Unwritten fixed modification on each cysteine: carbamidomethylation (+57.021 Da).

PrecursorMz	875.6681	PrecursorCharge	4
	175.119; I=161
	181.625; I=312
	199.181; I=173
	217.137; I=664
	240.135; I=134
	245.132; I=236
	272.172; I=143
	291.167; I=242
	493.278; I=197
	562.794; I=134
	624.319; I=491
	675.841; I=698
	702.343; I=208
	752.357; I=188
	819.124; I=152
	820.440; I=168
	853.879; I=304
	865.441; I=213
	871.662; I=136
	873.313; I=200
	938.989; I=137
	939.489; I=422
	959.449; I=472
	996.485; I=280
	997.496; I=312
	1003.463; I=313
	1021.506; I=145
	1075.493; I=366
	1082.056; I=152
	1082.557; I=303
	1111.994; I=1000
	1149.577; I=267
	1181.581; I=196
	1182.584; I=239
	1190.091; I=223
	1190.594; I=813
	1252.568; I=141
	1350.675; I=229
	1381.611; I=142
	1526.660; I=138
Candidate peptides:
- ILEHMPVSNQKPDTDEAEDPEKMLANFESGK (90%)
PTMs: none; Monoisotopic mass: 3498.6283 Da; Mass error: +4.3 ppm; Bonds covered: 13 of 30; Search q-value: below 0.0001; Protein's organism: Cricetulus griseus; Measured neutral mass: 3498.643 Da
What each peak is: 199.181 [a2]; 217.137 [int ML-CO]; 245.132 [int ML]; 291.167 [y3]; 493.278 [b4]; 562.794 [y10++]; 624.319 [b5]; 675.841 [y12++]; 752.357 [y7]; 819.124 [y29++++]; 820.440 [b7]; 865.441 [y8]; 959.449 [y26+++]; 996.485 [y9]; 997.496 [y9 isotope]; 1021.506 [b9]; 1075.493 [b19++]; 1111.994 [y20++]; 1149.577 [b10]; 1350.675 [y12]

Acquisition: The origin of the sample is Cricetulus griseus. The sample: strain: CHO-K1GS (non-antibody producing); material: cell pellet; medium: CD FortiCHO with 4 mM L-glutamine; treatment: cycloheximide before harvest; dose: 100 µg/ml for 5 min; time: 96 h (exponential phase). The enzyme used for digestion was trypsin. Measured on Orbitrap Eclipse (HCD).